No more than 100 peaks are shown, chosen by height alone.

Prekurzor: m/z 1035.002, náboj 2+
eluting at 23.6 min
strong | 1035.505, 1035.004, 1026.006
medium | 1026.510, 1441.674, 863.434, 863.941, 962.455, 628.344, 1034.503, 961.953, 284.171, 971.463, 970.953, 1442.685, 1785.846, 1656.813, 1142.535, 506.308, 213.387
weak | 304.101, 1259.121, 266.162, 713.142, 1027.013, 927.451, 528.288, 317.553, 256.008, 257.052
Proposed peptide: VEDGQAWVTRPSDSKEHK
ID confidence: 90%
Not ruled out: -
Molecular formula: C88H137N27O31
Matched intensity: 83%
Bonds covered: 6 of 17
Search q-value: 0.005
Observed mass: 2067.989 Da
Labelled peaks:
mz,ion
284.17,y2
628.34,y5
927.45,y8
863.43,y15²⁺
1441.67,b13
1656.81,b15
1785.85,b16
961.95,b17²⁺
266.16,y2-H2O
1026.01,prec-H2O²⁺
1035.00,prec²⁺
863.94,y15²⁺ isotope
962.46,b17²⁺ isotope
1026.51,prec-H2O²⁺ isotope
1027.01,prec-H2O²⁺ 2nd isotope
1035.51,prec²⁺ isotope
1442.69,b13 isotope

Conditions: Species: Maribacter sp. MAR_2009_72. Experimental condition: strain: MAR_2009_72 (DSM 29384); material: cells; medium: HaHa_100V with 0.3 g/L casamino acids; treatment: galactose; dose: 2 g/L; time: harvest at OD600 0.25. The digestion used trypsin. Mass spectrometer Q Exactive HF, fragmentation HCD.